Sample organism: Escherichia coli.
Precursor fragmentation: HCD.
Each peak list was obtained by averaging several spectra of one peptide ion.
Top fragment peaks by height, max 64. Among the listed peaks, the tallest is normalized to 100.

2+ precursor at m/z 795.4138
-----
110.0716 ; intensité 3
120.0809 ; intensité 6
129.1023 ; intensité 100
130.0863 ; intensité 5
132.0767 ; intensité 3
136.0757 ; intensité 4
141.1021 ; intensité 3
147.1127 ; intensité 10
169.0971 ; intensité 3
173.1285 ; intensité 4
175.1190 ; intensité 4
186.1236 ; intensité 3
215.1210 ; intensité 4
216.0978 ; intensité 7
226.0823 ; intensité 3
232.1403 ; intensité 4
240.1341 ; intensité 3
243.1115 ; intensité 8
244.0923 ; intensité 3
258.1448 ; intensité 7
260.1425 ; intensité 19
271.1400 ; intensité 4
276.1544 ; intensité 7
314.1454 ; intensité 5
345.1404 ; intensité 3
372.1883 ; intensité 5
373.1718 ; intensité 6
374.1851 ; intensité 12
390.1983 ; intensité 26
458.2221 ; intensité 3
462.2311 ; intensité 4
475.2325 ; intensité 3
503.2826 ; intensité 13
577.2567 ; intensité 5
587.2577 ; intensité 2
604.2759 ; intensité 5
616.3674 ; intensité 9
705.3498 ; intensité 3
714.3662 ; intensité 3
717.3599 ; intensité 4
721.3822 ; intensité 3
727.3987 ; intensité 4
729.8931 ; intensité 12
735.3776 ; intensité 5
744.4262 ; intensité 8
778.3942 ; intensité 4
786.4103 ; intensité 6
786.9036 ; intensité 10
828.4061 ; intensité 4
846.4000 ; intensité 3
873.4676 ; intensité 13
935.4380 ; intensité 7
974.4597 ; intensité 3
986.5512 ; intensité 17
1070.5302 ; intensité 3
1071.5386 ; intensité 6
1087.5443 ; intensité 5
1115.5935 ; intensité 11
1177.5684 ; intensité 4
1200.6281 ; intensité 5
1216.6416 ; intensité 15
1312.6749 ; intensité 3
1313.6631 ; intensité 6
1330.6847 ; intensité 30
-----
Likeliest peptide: MKNTELEQLINEK [secure]
Modified residues: none
Theoretical neutral mass: 1588.8131 Da
Backbone bonds with an ion: 12 of 12
Source protein: GTP cyclohydrolase 1 type 2 homolog (ybgI, P0AFP6)
Position in protein: 1-13
Protein's organism: Escherichia coli
Order taken from the database: none
Peak annotations: 147.1127 -> y(1)+, 276.1544 -> y(2)+, 390.1983 -> y(3)+, 503.2826 -> y(4)+, 616.3674 -> y(5)+, 744.4262 -> y(6)+, 873.4676 -> y(7)+, 986.5512 -> y(8)+, 1115.5935 -> y(9)+, 1216.6416 -> y(10)+, 1330.6847 -> y(11)+, 729.8931 -> y(12)++, 260.1425 -> b(2)+, 374.1851 -> b(3)+, 475.2325 -> b(4)+, 604.2759 -> b(5)+, 717.3599 -> b(6)+, 846.4000 -> b(7)+, 974.4597 -> b(8)+, 1087.5443 -> b(9)+, 1200.6281 -> b(10)+, 129.1023 -> y(1)-H2O+, 130.0863 -> y(1)-NH3+, 258.1448 -> y(2)-H2O+, 372.1883 -> y(3)-H2O+, 373.1718 -> y(3)-NH3+, 727.3987 -> y(6)-NH3+, 1312.6749 -> y(11)-H2O+, 1313.6631 -> y(11)-NH3+, 721.3822 -> y(12)-NH3++, 786.4103 -> parent-H2O++, 786.9036 -> parent-NH3++, 216.0978 -> internal NT, 226.0823 -> internal NE-H2O, 244.0923 -> internal NE, 345.1404 -> internal NTE, 458.2221 -> internal NTEL